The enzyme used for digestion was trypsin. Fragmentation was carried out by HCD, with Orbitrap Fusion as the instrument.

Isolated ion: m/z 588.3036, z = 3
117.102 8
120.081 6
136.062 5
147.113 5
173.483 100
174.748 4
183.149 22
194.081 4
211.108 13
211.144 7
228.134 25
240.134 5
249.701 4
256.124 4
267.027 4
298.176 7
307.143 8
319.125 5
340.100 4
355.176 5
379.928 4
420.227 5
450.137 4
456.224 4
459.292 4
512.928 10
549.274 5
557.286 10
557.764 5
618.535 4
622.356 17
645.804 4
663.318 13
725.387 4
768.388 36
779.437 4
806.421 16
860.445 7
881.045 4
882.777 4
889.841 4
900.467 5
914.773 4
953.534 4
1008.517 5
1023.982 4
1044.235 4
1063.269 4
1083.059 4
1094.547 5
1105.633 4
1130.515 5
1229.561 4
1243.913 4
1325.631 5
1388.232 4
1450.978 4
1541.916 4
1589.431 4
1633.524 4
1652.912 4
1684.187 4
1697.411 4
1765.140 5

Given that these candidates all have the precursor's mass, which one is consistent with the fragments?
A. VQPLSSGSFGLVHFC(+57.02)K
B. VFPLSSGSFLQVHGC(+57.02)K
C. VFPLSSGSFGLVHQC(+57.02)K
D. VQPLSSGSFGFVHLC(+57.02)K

Option D. Totals of matched b and y ions: 8 for A, 2 for B, 2 for C and 10 for D.

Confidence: 99%
Matched peaks:
147.11	y(1)
307.14	y(2)
420.23	y(3)
557.29	y(4)
860.45	y(7)
1094.55	y(9)
1325.63	y(12)
663.32	y(12)++
768.39	y(14)++
228.13	b(2)
211.11	b(2)-NH3
298.18	int(PLS)
319.13	int(SSGS)
120.08	imm(F)